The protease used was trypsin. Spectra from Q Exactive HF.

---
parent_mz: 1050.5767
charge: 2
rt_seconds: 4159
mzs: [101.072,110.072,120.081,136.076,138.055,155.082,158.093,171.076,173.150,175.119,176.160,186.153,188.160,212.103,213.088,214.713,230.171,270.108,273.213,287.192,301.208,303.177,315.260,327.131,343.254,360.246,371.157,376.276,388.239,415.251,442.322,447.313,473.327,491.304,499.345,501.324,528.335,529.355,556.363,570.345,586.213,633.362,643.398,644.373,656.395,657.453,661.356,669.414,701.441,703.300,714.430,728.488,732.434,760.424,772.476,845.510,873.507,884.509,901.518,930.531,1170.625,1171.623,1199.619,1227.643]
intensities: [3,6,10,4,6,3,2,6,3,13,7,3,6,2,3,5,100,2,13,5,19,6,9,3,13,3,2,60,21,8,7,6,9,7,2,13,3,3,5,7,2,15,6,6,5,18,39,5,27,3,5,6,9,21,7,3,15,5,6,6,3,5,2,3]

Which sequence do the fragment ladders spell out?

With m/z 1050.5767 and charge 2+, the precursor has a neutral mass of 2099.139 Da.

y ladder (C-terminus first), start = water + proton (19.018):
y1 376.276: +357.258 = K(+229.16)
y2 491.304: +115.028 = D
y4 701.441: +210.137 = possibly L/I + P (order not shown)
y5 772.476: +71.035 = A
y6 901.518: +129.042 = E
y ion 1170.625: +269.107 = a gap, left open
y ion 1227.643: +57.018 = G
End of the y ladder to MH+: 872.50 = a gap, left open

Beginning at a proton (1.007), read the b ions from the N-terminus:
b1 301.208: +300.201 = A with the terminal +229.16
b2 388.239: +87.031 = S
b3 501.324: +113.085 = L/I
b4 661.356: +160.032 = C(+57.02)
b5 760.424: +99.068 = V
b6 873.507: +113.083 = L/I
b7 930.531: +57.024 = G

What the steps support is [TMT6plex]-ASLC[Carbamidomethyl]VLG<269.107>EA<210.137>DK[TMT6plex]; they leave the rest open. L is written for L/I.

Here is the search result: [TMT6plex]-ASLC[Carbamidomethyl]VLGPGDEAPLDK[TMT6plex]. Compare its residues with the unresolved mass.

The gap of 269.107 is PGD, calculated 269.101.
The gap of 210.137 is PL, calculated 210.137.
Total: 2099.134 Da calculated, 2099.139 Da from the precursor.

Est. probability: 0.99
Annotation: 155.082: int GP | 212.103: int GPG | 230.171: whole tag | 270.108: int PGD | 273.213: a1 | 301.208: b1 | 327.131: int GPGD | 360.246: a2 | 376.276: y1 | 388.239: b2 | 473.327: a3 | 491.304: y2 | 501.324: b3 | 633.362: a4 | 661.356: b4 | 701.441: y4 | 760.424: b5 | 772.476: y5 | 845.510: a6 | 873.507: b6 | 901.518: y6 | 930.531: b7 | 1170.625: y9 | 1227.643: y10
Probable co-eluting peptide: [TMT6plex]-ANLQIDQINTDLNLER (2+, m/z 1050.07): 175.119: y1 | 415.251: b2 | 528.335: b3 | 644.373: y5 | 656.395: b4 | 884.509: b6